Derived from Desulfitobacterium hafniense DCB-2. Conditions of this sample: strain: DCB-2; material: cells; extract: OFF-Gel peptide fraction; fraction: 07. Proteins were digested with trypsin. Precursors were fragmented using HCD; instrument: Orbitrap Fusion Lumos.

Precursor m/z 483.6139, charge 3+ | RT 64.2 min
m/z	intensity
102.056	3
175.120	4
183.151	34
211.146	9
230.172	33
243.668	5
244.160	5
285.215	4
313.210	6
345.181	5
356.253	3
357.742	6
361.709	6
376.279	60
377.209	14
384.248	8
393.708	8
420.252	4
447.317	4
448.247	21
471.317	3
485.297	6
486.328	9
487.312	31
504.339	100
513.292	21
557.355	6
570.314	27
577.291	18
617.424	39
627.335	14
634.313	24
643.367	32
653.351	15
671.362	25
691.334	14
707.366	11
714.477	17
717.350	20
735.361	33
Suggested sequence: (tmt)-M(ox)AEGTPLQK(tmt) - confident, 99%
Modified residues: a TMT 6/10/11-plex tag on the N-terminus, oxidation on M1 and a TMT 6/10/11-plex tag on K9
Elemental formula: C57[13C]8H111N13[15N]2O19S
Calculated mass: 1447.8110 Da
Precursor mass error: +6.1 ppm
Matched intensity: 81%
Protein: Short-chain dehydrogenase/reductase SDR (Dhaf_3341, B8G2K9)
Protein positions: 203-211
Precursor neutral mass: 1447.820 Da
Stretches of unproven order: none
Annotated peaks: Imm-E at 102.056; int PL-CO at 183.151; int PL at 211.146; cleaved tag at 230.172; y2-NH3^2 at 244.160; y4^2 at 357.742; y1 at 376.279; b1 at 377.209; b2-CH4SO at 384.248; a2 at 420.252; b2 at 448.247; y2-H2O at 486.328; y2-NH3 at 487.312; y2 at 504.339; b3-CH4SO at 513.292; b4-CH4SO at 570.314; b3 at 577.291; y3 at 617.424; b4 at 634.313; b5-CH4SO at 671.362; a5 at 707.366; y4 at 714.477; b5-H2O at 717.350; b5 at 735.361